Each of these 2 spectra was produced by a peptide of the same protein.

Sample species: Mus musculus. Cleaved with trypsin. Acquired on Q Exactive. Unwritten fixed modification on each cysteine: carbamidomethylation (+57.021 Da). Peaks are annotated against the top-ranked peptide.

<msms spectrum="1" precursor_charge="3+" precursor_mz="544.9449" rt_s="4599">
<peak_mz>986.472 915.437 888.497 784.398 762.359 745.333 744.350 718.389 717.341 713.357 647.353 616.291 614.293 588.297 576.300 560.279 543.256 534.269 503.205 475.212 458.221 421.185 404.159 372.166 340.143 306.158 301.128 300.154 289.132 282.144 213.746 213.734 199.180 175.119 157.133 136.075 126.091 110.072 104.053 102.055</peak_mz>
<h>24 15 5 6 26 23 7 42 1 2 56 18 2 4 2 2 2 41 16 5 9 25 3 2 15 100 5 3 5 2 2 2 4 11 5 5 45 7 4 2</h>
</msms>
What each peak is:
- 175.119: y1
- 306.158: y2
- 421.185: y3
- 534.269: y4
- 647.353: y5
- 718.389: y6
- 888.497: y7
- 340.143: b3
- 503.205: b4
- 616.291: b5
- 745.333: b6
- 915.437: b7
- 458.221: b7^2+
- 986.472: b8
- 289.132: y2-17
- 404.159: y3-17
- 475.212: a4
- 588.297: a5
- 717.341: a6
- 282.144: int(EK[+42.0106]-18)
- 300.154: int(EK[+42.0106])
- 301.128: int(HY)
- 372.166: int(AHY)
- 543.256: int(HYLE)
- 576.300: int(YLEK[+42.0106])
- 102.055: immonium E
- 104.053: immonium M
- 110.072: immonium H
- 126.091: immonium K(ac)-17
- 136.075: immonium Y
Hits:
1. MAHYLEK[+42.0106]ALLDMR - 0.99

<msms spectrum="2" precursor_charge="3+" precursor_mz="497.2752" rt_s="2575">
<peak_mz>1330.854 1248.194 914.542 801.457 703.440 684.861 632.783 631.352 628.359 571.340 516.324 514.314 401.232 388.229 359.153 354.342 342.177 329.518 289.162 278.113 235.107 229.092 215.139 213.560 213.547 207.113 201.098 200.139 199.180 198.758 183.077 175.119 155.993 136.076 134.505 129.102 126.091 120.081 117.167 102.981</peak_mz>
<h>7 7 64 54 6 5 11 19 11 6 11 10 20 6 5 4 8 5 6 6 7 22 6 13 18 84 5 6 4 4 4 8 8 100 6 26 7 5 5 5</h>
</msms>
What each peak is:
- 175.119: y1
- 289.162: y2
- 388.229: y3
- 516.324: y4
- 631.352: y5
- 801.457: y6
- 401.232: y6^2+
- 914.542: y7
- 514.314: y8^2+
- 571.340: y9^2+
- 628.359: y10^2+
- 235.107: b2
- 207.113: a2
- 201.098: int(NN-28)
- 229.092: int(NN)
- 278.113: int(YN)
- 342.177: int(NNL)
- 126.091: immonium K(ac)-17
- 136.076: immonium Y
Hits:
1. AYNNLIK[+42.0106]DKVNR - 0.99

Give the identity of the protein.
Carnitine O-acetyltransferase (Crat, P47934).

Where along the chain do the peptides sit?
AYNNLIKDKVNR (262-273), MAHYLEKALLDMR (603-615).

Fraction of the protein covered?
Residue count: 25 covered of 626 total (4%).